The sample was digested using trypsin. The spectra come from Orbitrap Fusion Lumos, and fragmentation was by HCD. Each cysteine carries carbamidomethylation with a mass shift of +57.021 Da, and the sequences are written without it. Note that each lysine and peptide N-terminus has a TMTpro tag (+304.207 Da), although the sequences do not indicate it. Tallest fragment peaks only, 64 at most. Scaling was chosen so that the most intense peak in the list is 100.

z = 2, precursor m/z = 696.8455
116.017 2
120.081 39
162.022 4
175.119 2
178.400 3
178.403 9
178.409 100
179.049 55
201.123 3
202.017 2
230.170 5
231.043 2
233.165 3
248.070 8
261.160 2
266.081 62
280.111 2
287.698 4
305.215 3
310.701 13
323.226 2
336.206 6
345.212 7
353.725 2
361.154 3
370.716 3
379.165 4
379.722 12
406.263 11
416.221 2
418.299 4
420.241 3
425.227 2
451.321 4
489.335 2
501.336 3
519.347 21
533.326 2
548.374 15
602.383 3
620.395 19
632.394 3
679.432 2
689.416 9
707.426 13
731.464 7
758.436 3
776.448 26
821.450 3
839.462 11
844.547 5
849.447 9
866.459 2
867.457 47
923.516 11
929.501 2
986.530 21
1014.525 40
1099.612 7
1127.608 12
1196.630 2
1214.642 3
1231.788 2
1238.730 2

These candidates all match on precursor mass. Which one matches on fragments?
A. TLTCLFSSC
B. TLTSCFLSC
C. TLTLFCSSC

B, peptide TLTSCFLSC. Match counts for b and y ions: 7 for A, 11 for B and 7 for C.

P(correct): 99%
Peaks accounted for:
| m/z | ion |
|---|---|
| 179.05 | y1+ +C |
| 266.08 | y2+ +S |
| 379.17 | y3+ +L |
| 406.26 | b1+ +T |
| 519.35 | b2+ +L |
| 620.40 | b3+ +T |
| 707.43 | b4+ +S |
| 867.46 | b5+ +C |
| 1014.53 | b6+ +F |
| 1127.61 | b7+ +L |
| 1214.64 | b8+ +S |
| 248.07 | y2-H2O+ |
| 361.15 | y3-H2O+ |
| 501.34 | b2-H2O+ |
| 602.38 | b3-H2O+ |
| 689.42 | b4-H2O+ |
| 849.45 | b5-H2O+ |
| 1196.63 | b8-H2O+ |
| 679.43 | a4+ |
| 839.46 | a5+ |
| 986.53 | a6+ |
| 1099.61 | a7+ |
| 201.12 | int(LS) |
| 233.17 | int(FL-CO) |
| 261.16 | int(FL) |
| 120.08 | immonium F |
| 305.22 | intact tag |